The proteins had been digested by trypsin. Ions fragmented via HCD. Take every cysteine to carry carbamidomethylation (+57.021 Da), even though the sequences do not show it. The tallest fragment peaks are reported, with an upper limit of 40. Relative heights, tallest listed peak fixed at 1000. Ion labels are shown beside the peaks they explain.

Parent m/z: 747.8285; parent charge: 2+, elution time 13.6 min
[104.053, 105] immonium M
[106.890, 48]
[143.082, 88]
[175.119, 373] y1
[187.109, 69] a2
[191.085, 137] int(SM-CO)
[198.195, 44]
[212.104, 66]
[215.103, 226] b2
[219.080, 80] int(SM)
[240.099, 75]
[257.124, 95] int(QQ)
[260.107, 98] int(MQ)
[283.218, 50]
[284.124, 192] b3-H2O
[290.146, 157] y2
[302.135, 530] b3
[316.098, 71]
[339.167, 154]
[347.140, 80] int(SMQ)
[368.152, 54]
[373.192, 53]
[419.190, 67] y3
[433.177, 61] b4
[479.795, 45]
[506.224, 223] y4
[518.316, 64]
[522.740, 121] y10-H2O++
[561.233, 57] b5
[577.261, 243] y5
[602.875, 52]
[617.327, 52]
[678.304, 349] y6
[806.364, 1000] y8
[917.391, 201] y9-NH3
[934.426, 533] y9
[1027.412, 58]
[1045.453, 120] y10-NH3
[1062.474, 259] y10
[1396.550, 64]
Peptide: VDSMQQGATASEDR (prob. 0.99)
Modifications: none
Mass error: +0.5 ppm
Share of listed intensity explained: 84%
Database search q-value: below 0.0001
Observed mass: 1493.642 Da
Order not shown by the fragments: V1-D2, G7-A8